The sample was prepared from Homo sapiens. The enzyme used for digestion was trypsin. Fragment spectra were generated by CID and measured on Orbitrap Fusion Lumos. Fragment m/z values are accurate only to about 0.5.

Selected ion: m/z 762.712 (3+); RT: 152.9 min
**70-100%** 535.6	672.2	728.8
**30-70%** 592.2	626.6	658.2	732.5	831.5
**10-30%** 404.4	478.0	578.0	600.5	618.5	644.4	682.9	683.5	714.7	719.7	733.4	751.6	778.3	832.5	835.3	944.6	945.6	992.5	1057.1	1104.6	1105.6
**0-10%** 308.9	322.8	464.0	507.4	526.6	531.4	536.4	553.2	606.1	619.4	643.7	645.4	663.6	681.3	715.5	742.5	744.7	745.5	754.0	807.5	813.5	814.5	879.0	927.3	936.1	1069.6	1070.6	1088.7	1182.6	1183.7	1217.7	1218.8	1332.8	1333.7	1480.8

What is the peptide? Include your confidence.
* (+229.16)-GYGHYFDLC(+57.02)LVNSNLER 99%

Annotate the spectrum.
y4 (531.4) | y5 (618.5) | y6 (732.5) | y7 (831.5) | y8 (944.6) | y9 (1104.6) | y10 (1217.7) | y11 (1332.8) | b3 (507.4) | b4 (644.4) | b4++ (322.8) | b5 (807.5) | b5++ (404.4) | b6++ (478.0) | b7 (1069.6) | b7++ (535.6) | b8 (1182.6) | b8++ (592.2) | b9++ (672.2) | b10++ (728.8) | b11++ (778.3) | b12++ (835.3) | y7-NH3 (814.5) | y8-H2O++ (464.0) | b10-H2O++ (719.7) | y10-H2O++ or y5-H2O (600.5) | y5 M+1 (619.4) | b4 M+1 (645.4) | y6 M+1 (733.4) | y7 M+1 (832.5) | y9 M+1 (1105.6)

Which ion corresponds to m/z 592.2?
m/z 592.2 represents b8++, namely the first 8 residues (GYGHYFDL), charge 2+.